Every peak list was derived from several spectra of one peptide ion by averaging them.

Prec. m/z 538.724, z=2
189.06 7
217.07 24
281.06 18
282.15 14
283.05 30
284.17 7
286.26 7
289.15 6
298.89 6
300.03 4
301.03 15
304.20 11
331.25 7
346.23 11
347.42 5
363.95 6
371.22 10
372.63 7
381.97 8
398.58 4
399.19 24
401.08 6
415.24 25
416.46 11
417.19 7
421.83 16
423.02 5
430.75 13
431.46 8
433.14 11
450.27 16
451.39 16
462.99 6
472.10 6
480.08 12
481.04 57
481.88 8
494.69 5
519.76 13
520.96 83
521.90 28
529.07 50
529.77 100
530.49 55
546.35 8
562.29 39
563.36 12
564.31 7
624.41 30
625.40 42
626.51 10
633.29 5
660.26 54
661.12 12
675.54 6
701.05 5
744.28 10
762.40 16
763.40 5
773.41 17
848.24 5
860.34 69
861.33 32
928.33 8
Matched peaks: prec-18^2 at 529.77; y7 at 860.34; y5 at 660.26; y5-98 at 562.29; y7 13C at 861.33; y4-98 at 415.24; b4-18 at 399.19; b2 at 217.07; y6 at 773.41; y7-98 at 762.40; y7^2 at 430.75; y5 13C at 661.12; y5-98 13C at 563.36; y3 at 346.23; b3 at 304.20; y7-98^2 at 381.97; b5-18 at 546.35; a2 at 189.06; b3-18 at 286.26; b4 at 417.19; y6-98 at 675.54; y2 at 289.15; b6-98 at 633.29; y7-98 13C at 763.40
Putative peptide: SESIFS[Phospho]GNR - firm, 99%
PTMs: phosphorylation on S6
Matched intensity: 44%

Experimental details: Material from Plasmodium falciparum was analysed. Fragmented by CID. MS2 resolution: low (0.5 m/z tolerance).